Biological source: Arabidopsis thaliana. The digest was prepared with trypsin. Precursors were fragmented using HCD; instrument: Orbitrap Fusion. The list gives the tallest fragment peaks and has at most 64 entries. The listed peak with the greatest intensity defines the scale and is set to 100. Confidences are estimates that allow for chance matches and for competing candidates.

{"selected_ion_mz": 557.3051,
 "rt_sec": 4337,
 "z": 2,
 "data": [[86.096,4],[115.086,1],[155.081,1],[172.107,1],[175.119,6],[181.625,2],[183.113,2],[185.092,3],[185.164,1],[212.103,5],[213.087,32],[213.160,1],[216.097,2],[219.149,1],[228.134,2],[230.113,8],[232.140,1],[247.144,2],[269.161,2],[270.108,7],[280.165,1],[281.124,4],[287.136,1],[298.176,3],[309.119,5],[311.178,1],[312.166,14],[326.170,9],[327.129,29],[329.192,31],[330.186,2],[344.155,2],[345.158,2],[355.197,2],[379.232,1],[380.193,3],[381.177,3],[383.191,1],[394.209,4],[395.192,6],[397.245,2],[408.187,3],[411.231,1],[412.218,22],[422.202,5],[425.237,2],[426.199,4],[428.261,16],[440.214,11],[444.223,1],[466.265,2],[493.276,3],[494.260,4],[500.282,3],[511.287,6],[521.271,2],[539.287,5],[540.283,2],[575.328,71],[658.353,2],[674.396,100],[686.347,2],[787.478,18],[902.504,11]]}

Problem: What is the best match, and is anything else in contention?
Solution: GGPDIVFVPGR - 99%

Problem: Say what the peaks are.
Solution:
175.119: y1
232.140: y2
329.192: y3
428.261: y4
575.328: y5
674.396: y6
787.478: y7
902.504: y8
500.282: y9++
212.103: b3
327.129: b4
440.214: b5
686.347: b7
312.166: y3-NH3
411.231: y4-NH3
309.119: b4-H2O
422.202: b5-H2O
521.271: b6-H2O
412.218: a5
658.353: a7
155.081: int GP
185.092: int PD-CO
185.164: int IV-CO
213.087: int PD
213.160: int IV
219.149: int VF-CO
247.144: int VF
270.108: int GPD
326.170: int PDI
383.191: int GPDI
425.237: int PDIV
86.096: immonium L/I

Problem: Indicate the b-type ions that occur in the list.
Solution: b3, b4, b5 and b7.

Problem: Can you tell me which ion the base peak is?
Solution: The m/z 674.396 peak is y6, meaning the last 6 residues (VFVPGR), charge 1+.

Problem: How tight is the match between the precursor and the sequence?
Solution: The error is -2.0 ppm relative to the theoretical m/z of 557.3062.